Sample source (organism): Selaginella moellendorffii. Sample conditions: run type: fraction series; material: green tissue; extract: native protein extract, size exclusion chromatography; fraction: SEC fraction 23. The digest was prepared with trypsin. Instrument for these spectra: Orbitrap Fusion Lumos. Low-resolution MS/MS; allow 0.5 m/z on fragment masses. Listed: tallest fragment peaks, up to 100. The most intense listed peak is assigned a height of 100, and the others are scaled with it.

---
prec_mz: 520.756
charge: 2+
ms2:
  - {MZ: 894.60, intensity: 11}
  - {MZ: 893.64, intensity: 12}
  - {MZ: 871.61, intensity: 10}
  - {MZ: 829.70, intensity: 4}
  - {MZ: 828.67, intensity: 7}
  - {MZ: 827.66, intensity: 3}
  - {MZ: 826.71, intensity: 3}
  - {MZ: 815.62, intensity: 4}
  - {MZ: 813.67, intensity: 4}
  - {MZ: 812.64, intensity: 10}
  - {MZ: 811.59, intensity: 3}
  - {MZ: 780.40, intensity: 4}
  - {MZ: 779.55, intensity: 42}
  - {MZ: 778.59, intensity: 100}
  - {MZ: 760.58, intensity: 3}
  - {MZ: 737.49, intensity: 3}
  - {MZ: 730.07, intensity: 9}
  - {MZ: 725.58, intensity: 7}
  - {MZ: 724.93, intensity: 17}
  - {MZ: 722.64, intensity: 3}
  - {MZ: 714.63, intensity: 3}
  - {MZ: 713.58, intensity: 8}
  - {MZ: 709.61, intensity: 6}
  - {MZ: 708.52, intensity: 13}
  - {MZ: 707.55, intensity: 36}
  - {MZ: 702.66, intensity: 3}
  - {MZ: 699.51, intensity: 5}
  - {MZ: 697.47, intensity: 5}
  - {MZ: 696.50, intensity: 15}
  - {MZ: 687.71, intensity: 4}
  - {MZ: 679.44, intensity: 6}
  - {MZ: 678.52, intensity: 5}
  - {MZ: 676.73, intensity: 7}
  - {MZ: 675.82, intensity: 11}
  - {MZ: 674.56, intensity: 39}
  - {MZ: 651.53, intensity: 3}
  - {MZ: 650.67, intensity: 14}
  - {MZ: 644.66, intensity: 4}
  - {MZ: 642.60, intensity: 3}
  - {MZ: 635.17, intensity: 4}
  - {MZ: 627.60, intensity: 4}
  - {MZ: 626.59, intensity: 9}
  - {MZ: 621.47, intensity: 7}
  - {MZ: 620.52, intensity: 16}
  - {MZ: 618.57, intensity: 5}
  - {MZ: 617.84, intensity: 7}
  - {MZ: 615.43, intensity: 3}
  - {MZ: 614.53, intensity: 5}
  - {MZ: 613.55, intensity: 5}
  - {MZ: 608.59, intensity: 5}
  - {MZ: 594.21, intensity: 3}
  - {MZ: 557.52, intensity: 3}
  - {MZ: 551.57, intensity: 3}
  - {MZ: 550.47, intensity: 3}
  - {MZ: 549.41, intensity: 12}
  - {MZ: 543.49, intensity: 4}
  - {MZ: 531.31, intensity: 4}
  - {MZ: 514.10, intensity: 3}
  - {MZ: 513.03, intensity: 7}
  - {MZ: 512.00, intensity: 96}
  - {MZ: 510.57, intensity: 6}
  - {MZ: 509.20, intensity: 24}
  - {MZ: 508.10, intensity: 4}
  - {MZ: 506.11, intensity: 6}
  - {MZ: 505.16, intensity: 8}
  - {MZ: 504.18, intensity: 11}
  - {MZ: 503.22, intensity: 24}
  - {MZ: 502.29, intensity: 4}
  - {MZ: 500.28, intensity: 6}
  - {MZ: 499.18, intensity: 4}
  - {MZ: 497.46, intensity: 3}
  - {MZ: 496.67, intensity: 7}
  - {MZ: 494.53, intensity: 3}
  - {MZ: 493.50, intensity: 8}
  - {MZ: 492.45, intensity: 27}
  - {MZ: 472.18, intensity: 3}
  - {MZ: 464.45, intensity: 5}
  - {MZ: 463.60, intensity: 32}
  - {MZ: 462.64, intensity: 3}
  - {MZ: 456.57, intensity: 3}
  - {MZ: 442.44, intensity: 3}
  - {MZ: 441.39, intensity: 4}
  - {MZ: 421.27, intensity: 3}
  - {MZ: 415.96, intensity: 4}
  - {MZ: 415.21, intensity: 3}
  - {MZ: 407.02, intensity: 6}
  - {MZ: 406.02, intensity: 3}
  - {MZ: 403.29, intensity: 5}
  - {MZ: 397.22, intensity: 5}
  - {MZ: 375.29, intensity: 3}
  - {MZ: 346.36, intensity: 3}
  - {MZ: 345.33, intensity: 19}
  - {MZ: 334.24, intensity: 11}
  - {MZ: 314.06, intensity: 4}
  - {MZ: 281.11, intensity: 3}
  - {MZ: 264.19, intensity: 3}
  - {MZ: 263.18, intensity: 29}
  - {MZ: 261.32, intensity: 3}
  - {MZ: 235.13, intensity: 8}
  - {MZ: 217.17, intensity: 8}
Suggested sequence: FDASQFPTK (prob. 99%)
Modified residues: none
Interpreted peaks: y7 (778.59) | prec-H2O(2+) (512.00) | y7 isotope (779.55) | y6 (707.55) | b2 (263.18) | y4 (492.45) | y3 (345.33) | y5 (620.52) | b6 (696.50) | y6 isotope (708.52) | y8 (893.64) | b5 (549.41) | b3 (334.24) | b8 (894.60) | y4 isotope (493.50) | a2 (235.13) | y5 isotope (621.47) | b6-NH3 (679.44) | b4-H2O (403.29) | b6-H2O (678.52) | b6 isotope (697.47) | b5 isotope (550.47) | y7-H2O (760.58) | b4 (421.27)